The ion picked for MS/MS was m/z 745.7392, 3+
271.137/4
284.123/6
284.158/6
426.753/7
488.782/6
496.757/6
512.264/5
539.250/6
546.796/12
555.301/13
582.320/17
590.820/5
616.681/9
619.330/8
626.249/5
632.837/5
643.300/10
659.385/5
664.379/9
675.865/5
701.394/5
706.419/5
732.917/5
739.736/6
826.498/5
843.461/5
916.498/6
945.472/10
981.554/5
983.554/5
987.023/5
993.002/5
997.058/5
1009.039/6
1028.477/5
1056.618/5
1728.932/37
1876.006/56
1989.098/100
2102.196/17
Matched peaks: -
Proposed peptide: no confident match
Precursor neutral mass: 2234.196 Da

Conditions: Species sampled: Caulobacter vibrioides NA1000. Recorded for this sample: strain: NA1000; medium: PYE. Peptides were generated by digestion with trypsin. Data acquired on timsTOF Pro.